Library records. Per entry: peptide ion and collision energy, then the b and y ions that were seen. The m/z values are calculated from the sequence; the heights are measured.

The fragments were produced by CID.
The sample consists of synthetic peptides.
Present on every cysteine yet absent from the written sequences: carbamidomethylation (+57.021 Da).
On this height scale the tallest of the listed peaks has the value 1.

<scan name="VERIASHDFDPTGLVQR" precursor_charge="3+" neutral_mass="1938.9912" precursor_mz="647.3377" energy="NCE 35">
<mzs>201.6266 229.1183 258.1686 285.1739 286.6794 303.1775 337.2032 385.2194 385.7296 397.2194 402.2459 443.2431 454.7329 498.3035 515.3300 528.2671 569.3406 572.3515 574.2908 585.7805 634.3069 656.3726 673.3992 684.8307 686.3362 713.3415 721.8548 769.8835 770.4519 793.4315 819.4177 856.4474 883.4470 885.4789 908.4584 1032.5472 1055.5269 1147.5742 1170.5538</mzs>
<intensities>0.002 0.006 0.001 0.002 0.002 0.019 0.006 0.020 0.132 0.037 0.033 0.010 0.472 0.012 0.041 0.195 0.054 0.113 0.026 1.000 0.031 0.042 0.069 0.019 0.011 0.016 0.001 0.012 0.910 0.088 0.041 0.008 0.041 0.184 0.025 0.109 0.012 0.052 0.083</intensities>
<ion>"y3²⁺" "b2" "y4²⁺" "b5²⁺" "y5²⁺" "y2" "y6²⁺" "b3" "y7²⁺" "b7²⁺" "y3" "y8²⁺" "b8²⁺" "b4" "y4" "b9²⁺" "b5" "y5" "y10²⁺" "b10²⁺" "b11²⁺" "b6" "y6" "b12²⁺" "y12²⁺" "b13²⁺" "y13²⁺" "b14²⁺" "y7" "b7" "b15²⁺" "y15²⁺" "b16²⁺" "y8" "b8" "y9" "b9" "y10" "b10"</ion>
</scan>

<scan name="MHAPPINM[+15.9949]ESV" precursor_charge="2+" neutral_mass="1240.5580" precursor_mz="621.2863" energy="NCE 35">
<mzs>205.1183 269.1067 324.1703 334.1609 340.1438 381.1918 437.1966 454.7095 481.1963 519.2308 534.2493 555.7661 562.7468 595.2392 647.3334 708.3232 761.3763 805.3760 902.4288 908.4117 973.4659 1037.4543 1110.5248 1124.4863</mzs>
<intensities>0.049 0.087 0.001 0.074 0.184 0.007 0.016 0.054 0.058 0.166 0.022 0.007 1.000 0.294 0.305 0.010 0.122 0.046 0.173 0.098 0.034 0.155 0.004 0.015</intensities>
<ion>"y2" "b2" "b6²⁺" "y3" "b3" "b7²⁺" "b4" "b8²⁺" "y4" "b9²⁺" "b5" "y10²⁺" "b10²⁺" "y5" "b6" "y6" "b7" "y7" "y8" "b8" "y9" "b9" "y10" "b10"</ion>
</scan>

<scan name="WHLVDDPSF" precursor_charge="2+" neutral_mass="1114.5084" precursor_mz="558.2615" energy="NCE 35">
<mzs>166.0863 253.1183 324.1455 326.1661 350.1711 432.2060 437.2296 465.1980 465.2218 475.7220 536.2980 580.2249 651.3250 679.2933 766.3519 792.3774 863.4046 929.4363 950.4366</mzs>
<intensities>0.255 0.170 0.116 0.021 0.902 0.181 0.156 0.267 0.267 0.966 0.568 0.153 0.278 0.093 1.000 0.091 0.203 0.010 0.826</intensities>
<ion>"y1" "y2" "b2" "b5²⁺" "y3" "b7²⁺" "b3" "y4" "y8²⁺" "b8²⁺" "b4" "y5" "b5" "y6" "b6" "y7" "b7" "y8" "b8"</ion>
</scan>

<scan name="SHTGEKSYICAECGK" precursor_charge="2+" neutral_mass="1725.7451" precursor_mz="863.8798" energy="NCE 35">
<mzs>326.1459 364.1649 364.1721 383.1674 419.1833 493.2075 500.7150 502.2458 512.2100 544.2310 564.2446 582.2611 617.7797 640.3049 682.3010 701.3105 724.2753 727.3369 751.8344 790.8270 820.3638 837.3593 890.4003 1000.4227 1003.4843 1087.4547 1163.5150 1215.5497 1234.5521 1344.5923 1363.5947 1401.6138 1502.6614 1523.6254 1580.6469</mzs>
<intensities>0.138 0.411 0.411 0.033 0.007 0.172 0.029 0.007 0.228 0.007 0.216 0.002 0.055 0.237 0.047 0.062 0.642 0.104 1.000 0.376 0.219 0.807 0.179 0.320 0.491 0.742 0.183 0.362 0.136 0.103 0.389 0.486 0.276 0.070 0.025</intensities>
<ion>"b3" "y3" "b7²⁺" "b4" "y7²⁺" "y4" "y8²⁺" "b9²⁺" "b5" "y9²⁺" "y5" "b10²⁺" "b11²⁺" "b6" "b12²⁺" "y12²⁺" "y6" "b7" "y13²⁺" "b14²⁺" "y14²⁺" "y7" "b8" "y8" "b9" "y9" "b10" "y10" "b11" "y11" "b12" "y12" "y13" "b13" "b14"</ion>
</scan>

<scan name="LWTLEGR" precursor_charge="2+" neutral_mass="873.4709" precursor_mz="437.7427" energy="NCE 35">
<mzs>175.1190 232.1404 237.6372 288.1610 300.1707 361.1830 381.2007 401.2183 474.2671 514.3024 575.3148 643.3450 700.3665 761.3940</mzs>
<intensities>0.005 0.036 0.003 0.003 0.572 0.058 0.021 0.083 0.108 0.013 1.000 0.018 0.002 0.026</intensities>
<ion>"y1" "y2" "y4²⁺" "y5²⁺" "b2" "y3" "y6²⁺" "b3" "y4" "b4" "y5" "b5" "b6" "y6"</ion>
</scan>

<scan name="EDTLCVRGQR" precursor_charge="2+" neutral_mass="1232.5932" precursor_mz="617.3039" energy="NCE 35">
<mzs>175.1190 245.0768 303.1775 308.1879 346.1245 360.1990 388.2032 437.7080 444.7452 459.2086 466.2187 495.2691 516.3001 530.2480 552.7826 619.2392 718.3076 775.3992 874.4088 888.4832 931.4302 989.5309 1059.4888 1104.5579</mzs>
<intensities>0.009 0.003 0.004 0.005 0.010 0.052 0.010 0.011 0.024 0.017 0.003 1.000 0.019 0.009 0.146 0.001 0.005 0.008 0.077 0.001 0.006 0.005 0.045 0.006</intensities>
<ion>"y1" "b2" "y2" "y5²⁺" "b3" "y3" "y6²⁺" "b7²⁺" "y7²⁺" "b4" "b8²⁺" "y8²⁺" "y4" "b9²⁺" "y9²⁺" "b5" "b6" "y6" "b7" "y7" "b8" "y8" "b9" "y9"</ion>
</scan>

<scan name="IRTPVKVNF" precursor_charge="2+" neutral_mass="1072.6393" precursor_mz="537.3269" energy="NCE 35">
<mzs>166.0863 254.1499 270.1924 280.1292 284.1843 348.2318 352.2105 371.2401 379.1976 397.7660 402.7343 454.7874 468.2929 507.2926 567.3613 606.3610 695.4563 703.4138 794.5247 804.4614 908.5676 960.5625</mzs>
<intensities>0.072 0.050 0.107 0.233 0.016 0.030 0.019 0.113 0.087 0.348 0.031 1.000 0.030 0.205 0.505 0.018 0.506 0.055 0.662 0.111 0.045 0.006</intensities>
<ion>"y1" "y4²⁺" "b2" "y2" "b5²⁺" "b6²⁺" "y6²⁺" "b3" "y3" "b7²⁺" "y7²⁺" "b8²⁺" "b4" "y4" "b5" "y5" "b6" "y6" "b7" "y7" "b8" "y8"</ion>
</scan>

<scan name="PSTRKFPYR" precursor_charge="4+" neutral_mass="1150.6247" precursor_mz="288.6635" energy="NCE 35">
<mzs>88.0631 175.1190 185.0921 190.7835 218.1212 221.6241 237.4710 239.8063 272.1572 291.6554 323.1873 326.5116 338.1823 352.1979 355.7029 359.2057 407.7321 433.7534 435.2350 442.2408 484.2773 489.2638 570.3358 582.3035 710.3984 717.4042</mzs>
<intensities>0.001 0.076 0.012 0.002 0.255 0.009 0.003 0.054 0.082 0.014 0.083 0.013 0.199 1.000 0.035 0.134 0.005 0.010 0.223 0.003 0.005 0.001 0.001 0.002 0.001 0.001</intensities>
<ion>"y1²⁺" "y1" "b2" "b5³⁺" "y3²⁺" "b4²⁺" "y5³⁺" "b6³⁺" "b7³⁺" "y4²⁺" "y7³⁺" "b8³⁺" "y2" "y8³⁺" "y5²⁺" "b6²⁺" "b7²⁺" "y6²⁺" "y3" "b4" "y7²⁺" "b8²⁺" "b5" "y4" "y5" "b6"</ion>
</scan>

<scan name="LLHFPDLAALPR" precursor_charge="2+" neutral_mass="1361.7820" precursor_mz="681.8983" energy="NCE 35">
<mzs>227.1754 272.1717 362.1949 364.2343 385.2558 454.2554 456.2929 489.7740 500.2847 511.3027 527.3300 546.3160 568.8142 608.3555 625.3562 640.4141 723.3824 755.4410 836.4665 852.4938 907.5036 978.5407 999.5622 1091.6248 1136.6211 1188.6776 1249.7052</mzs>
<intensities>0.004 0.025 0.001 0.288 0.018 0.005 0.029 0.003 0.032 0.281 0.037 0.007 0.775 0.017 0.066 0.102 0.033 0.021 0.016 1.000 0.023 0.020 0.370 0.038 0.023 0.003 0.001</intensities>
<ion>"b2" "y2" "b6²⁺" "b3" "y3" "b8²⁺" "y4" "b9²⁺" "y9²⁺" "b4" "y5" "b10²⁺" "y10²⁺" "b5" "y11²⁺" "y6" "b6" "y7" "b7" "y8" "b8" "b9" "y9" "b10" "y10" "b11" "y11"</ion>
</scan>

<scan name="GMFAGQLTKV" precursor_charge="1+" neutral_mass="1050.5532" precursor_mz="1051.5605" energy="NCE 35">
<mzs>336.1376 347.2289 407.1747 460.3130 464.1962 588.3715 592.2548 645.3930 705.3389 716.4301 806.3865 863.4985 934.4815 994.5390</mzs>
<intensities>0.071 0.052 0.126 0.289 0.105 0.091 0.304 0.523 0.899 0.420 1.000 0.595 0.779 0.032</intensities>
<ion>"b3" "y3" "b4" "y4" "b5" "y5" "b6" "y6" "b7" "y7" "b8" "y8" "b9" "y9"</ion>
</scan>

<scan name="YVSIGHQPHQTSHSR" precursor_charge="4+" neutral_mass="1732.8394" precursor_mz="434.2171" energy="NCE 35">
<mzs>162.7522 175.1190 196.4347 200.1086 262.1510 263.1390 284.8072 294.1484 317.1581 329.1714 340.5068 350.1711 358.1777 359.8443 383.1930 393.2007 399.2099 405.5306 416.8755 424.5378 426.7072 462.2325 463.2551 475.2336 486.2419 491.2432 491.5725 510.2565 520.2766 524.2659 539.2629 574.2858 587.2896 607.7923 636.3030 657.3355 668.3256 692.8451 715.3482 736.3611 785.3940 949.4598 1077.5184</mzs>
<intensities>0.001 0.001 0.001 0.001 0.002 0.064 0.001 0.001 0.003 0.001 0.002 0.011 0.004 0.002 0.001 0.002 0.006 0.008 0.002 0.051 0.002 0.028 0.007 0.020 0.014 1.000 1.000 0.002 0.004 0.061 0.005 0.001 0.005 0.003 0.025 0.001 0.001 0.001 0.003 0.001 0.001 0.001 0.001</intensities>
<ion>"y4³⁺" "y1" "y5³⁺" "y3²⁺" "y2" "b2" "y7³⁺" "y5²⁺" "y8³⁺" "b6²⁺" "b9³⁺" "b3" "y6²⁺" "y9³⁺" "b10³⁺" "b7²⁺" "y3" "y10³⁺" "b11³⁺" "y11³⁺" "y7²⁺" "y12³⁺" "b4" "y8²⁺" "y4" "y13³⁺" "b13³⁺" "b9²⁺" "b5" "y14³⁺" "y9²⁺" "b10²⁺" "y5" "y10²⁺" "y11²⁺" "b6" "b12²⁺" "y12²⁺" "y6" "y13²⁺" "b7" "y8" "y9"</ion>
</scan>

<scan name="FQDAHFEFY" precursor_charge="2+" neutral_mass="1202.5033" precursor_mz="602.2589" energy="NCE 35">
<mzs>182.0812 276.1343 300.1323 329.1496 391.1612 407.1819 438.1878 458.1922 462.1983 464.6954 511.7220 528.7247 605.2606 742.3195 746.3256 813.3566 875.3682 928.3835 1022.4366 1056.4421</mzs>
<intensities>0.172 0.180 0.001 0.658 0.044 0.003 0.072 0.027 0.026 0.003 0.501 0.028 0.004 0.052 0.091 0.060 1.000 0.397 0.682 0.011</intensities>
<ion>"y1" "b2" "b5²⁺" "y2" "b3" "y6²⁺" "b7²⁺" "y3" "b4" "y7²⁺" "b8²⁺" "y8²⁺" "y4" "y5" "b6" "y6" "b7" "y7" "b8" "y8"</ion>
</scan>

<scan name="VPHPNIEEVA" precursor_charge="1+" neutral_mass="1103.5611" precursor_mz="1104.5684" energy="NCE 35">
<mzs>318.1660 431.2401 447.2086 545.2831 560.2926 674.3356 771.3883 787.4097 908.4472 916.4523 1005.5000 1015.5208</mzs>
<intensities>0.005 0.022 0.029 0.027 0.077 0.017 0.087 0.369 0.007 0.724 0.039 1.000</intensities>
<ion>"y3" "b4" "y4" "b5" "y5" "y6" "y7" "b7" "y8" "b8" "y9" "b9"</ion>
</scan>